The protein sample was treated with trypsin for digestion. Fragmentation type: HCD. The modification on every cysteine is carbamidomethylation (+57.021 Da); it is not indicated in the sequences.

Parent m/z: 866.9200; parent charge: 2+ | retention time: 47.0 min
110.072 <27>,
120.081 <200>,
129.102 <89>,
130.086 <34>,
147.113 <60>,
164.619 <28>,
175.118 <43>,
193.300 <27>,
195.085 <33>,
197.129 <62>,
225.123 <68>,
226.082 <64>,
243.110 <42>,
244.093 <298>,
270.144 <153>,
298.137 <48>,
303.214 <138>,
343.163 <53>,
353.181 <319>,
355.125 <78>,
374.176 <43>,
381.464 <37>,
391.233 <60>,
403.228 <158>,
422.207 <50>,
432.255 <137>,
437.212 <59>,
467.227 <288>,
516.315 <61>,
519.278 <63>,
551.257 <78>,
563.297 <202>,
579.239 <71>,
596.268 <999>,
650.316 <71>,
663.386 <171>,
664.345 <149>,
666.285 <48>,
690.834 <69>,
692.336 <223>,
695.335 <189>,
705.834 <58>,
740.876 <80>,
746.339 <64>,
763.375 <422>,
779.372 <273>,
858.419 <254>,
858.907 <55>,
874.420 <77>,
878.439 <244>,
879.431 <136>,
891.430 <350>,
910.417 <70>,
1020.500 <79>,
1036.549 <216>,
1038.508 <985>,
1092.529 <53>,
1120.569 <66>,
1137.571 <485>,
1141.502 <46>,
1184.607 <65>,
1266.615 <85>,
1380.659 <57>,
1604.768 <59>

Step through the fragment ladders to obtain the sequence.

The precursor sits at m/z 866.9200 with charge 2+, so the neutral mass is 1731.825 Da.

Take water plus a proton (19.018) as the start and read the y series from the C-terminus:
y1 147.113: +128.095 = K
y2 303.214: +156.101 = R
y3 432.255: +129.041 = E
y4 563.297: +131.042 = M
y5 692.336: +129.039 = E
y6 763.375: +71.039 = A
y7 891.430: +128.055 = Q
y8 1038.508: +147.078 = F
y9 1137.571: +99.063 = V
y10 1266.615: +129.044 = E
y11 1380.659: +114.044 = N
From the last y ion to the whole peptide (MH+): 352.17 = a gap that this step does not resolve

b series, read from the N-terminus, starting from a proton (1.007):
b(n) 225.123: +224.116 = a gap that this step does not resolve
b(n) 353.181: +128.058 = Q
b(n) 467.227: +114.046 = N
b(n) 596.268: +129.041 = E
b(n) 695.335: +99.067 = V

Putting the steps together: <224.116>QNEVFQAEMERK. This is not a full sequence.

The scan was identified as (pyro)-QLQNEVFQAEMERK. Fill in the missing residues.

224.116 = (pyro)-QL (calculated 224.116)
Calculated mass 1731.825 Da; observed 1731.825 Da.

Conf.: 0.99
Peak identities: {"596.268": "b5", "1038.508": "y8", "1137.571": "y9", "763.375": "y6", "891.430": "y7", "353.181": "b3", "244.093": "int(NE)", "467.227": "b4", "692.336": "y5", "563.297": "y4", "120.081": "imm. F", "695.335": "b6", "303.214": "y2", "432.255": "y3", "129.102": "y1-H2O", "1266.615": "y10", "1020.500": "y8-H2O", "579.239": "b5-NH3", "690.834": "y11(2+)", "225.123": "b2", "226.082": "int(NE-H2O)", "197.129": "a2", "147.113": "y1", "1604.768": "y13-NH3", "437.212": "y7-H2O(2+)", "1380.659": "y11", "343.163": "int(NEV)", "243.110": "int(QN)", "130.086": "y1-NH3"}